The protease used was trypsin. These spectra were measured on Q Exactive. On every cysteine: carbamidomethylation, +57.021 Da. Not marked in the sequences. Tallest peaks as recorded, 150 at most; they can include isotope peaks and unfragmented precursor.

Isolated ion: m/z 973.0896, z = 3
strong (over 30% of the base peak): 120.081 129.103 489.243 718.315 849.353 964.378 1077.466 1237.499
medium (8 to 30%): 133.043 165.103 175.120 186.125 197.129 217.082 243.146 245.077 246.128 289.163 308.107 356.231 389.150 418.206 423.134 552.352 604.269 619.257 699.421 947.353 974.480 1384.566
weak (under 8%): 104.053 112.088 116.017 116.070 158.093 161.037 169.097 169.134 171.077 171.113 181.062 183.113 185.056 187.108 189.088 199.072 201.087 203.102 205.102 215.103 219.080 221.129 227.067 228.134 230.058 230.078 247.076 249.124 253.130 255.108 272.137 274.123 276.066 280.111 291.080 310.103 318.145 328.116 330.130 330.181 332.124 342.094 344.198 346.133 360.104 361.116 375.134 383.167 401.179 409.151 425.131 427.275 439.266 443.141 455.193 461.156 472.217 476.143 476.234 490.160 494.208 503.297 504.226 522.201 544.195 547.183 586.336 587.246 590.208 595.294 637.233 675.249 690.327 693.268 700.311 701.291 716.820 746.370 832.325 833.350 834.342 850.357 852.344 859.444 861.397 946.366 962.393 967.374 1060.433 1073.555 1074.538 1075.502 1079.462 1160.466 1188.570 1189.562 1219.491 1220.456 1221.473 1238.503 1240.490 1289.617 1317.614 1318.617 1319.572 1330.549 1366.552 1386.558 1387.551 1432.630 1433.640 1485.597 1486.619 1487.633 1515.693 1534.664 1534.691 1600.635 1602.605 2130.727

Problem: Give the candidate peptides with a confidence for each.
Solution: LGGKPVFCDVDEDTFCIDMNDAENR
Match confidence: 99%
Close rivals: none close

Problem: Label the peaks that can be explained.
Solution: [(175.120, "y1"), (289.163, "y2"), (418.206, "y3"), (489.243, "y4"), (604.269, "y5"), (718.315, "y6"), (849.353, "y7"), (964.378, "y8"), (1077.466, "y9"), (1237.499, "y10"), (619.257, "y10^2"), (1384.566, "y11"), (1485.597, "y12"), (1600.635, "y13"), (171.113, "b2"), (228.134, "b3"), (356.231, "b4"), (552.352, "b6"), (699.421, "b7"), (859.444, "b8"), (1073.555, "b10"), (1188.570, "b11"), (1317.614, "b12"), (1432.630, "b13"), (716.820, "b13^2"), (158.093, "y1-NH3"), (272.137, "y2-NH3"), (401.179, "y3-NH3"), (472.217, "y4-NH3"), (587.246, "y5-NH3"), (700.311, "y6-H2O"), (701.291, "y6-NH3"), (832.325, "y7-NH3"), (946.366, "y8-H2O"), (947.353, "y8-NH3"), (1060.433, "y9-NH3"), (1219.491, "y10-H2O"), (1220.456, "y10-NH3"), (1366.552, "y11-H2O"), (1515.693, "b14-H2O"), (1289.617, "a12"), (169.134, "internal PV-CO"), (186.125, "internal GK"), (187.108, "internal DV-CO"), (189.088, "internal DT-CO"), (197.129, "internal PV"), (199.072, "internal DT-H2O"), (201.087, "internal AE"), (215.103, "internal DV"), (217.082, "internal DT"), (219.080, "internal DM-CO"), (221.129, "internal TF-CO"), (227.067, "internal DE-H2O"), (230.078, "internal ND"), (243.146, "internal GGK"), (245.077, "internal DE"), (246.128, "internal CI-CO"), (247.076, "internal DM"), (249.124, "internal TF"), (274.123, "internal CI"), (276.066, "internal CD"), (280.111, "internal FC-CO"), (308.107, "internal FC"), (330.130, "internal DVD"), (342.094, "internal DED-H2O"), (344.198, "internal PVF"), (360.104, "internal DED"), (361.116, "internal DMN"), (375.134, "internal CDV"), (389.150, "internal CID"), (423.134, "internal FCD"), (461.156, "internal DEDT"), (476.143, "internal DMND"), (490.160, "internal CDVD"), (504.226, "internal PVFC"), (522.201, "internal VFCD"), (104.053, "M immonium"), (112.088, "R-NH3 immonium"), (120.081, "F immonium"), (133.043, "C(cam) immonium"), (850.357, "y7 iso1"), (1189.562, "b11 iso1"), (1238.503, "y10 iso1"), (1318.617, "b12 iso1"), (1433.640, "b13 iso1")]

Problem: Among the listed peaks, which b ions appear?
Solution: b2, b3, b4, b6, b7, b8, b10, b11, b12 and b13.

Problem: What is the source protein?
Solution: DegT/DnrJ/EryC1/StrS family aminotransferase (FUT82_08610, A0AAE6IU98, Treponema phagedenis), residues 96 to 120; the same sequence is also encoded elsewhere (other genes: 1).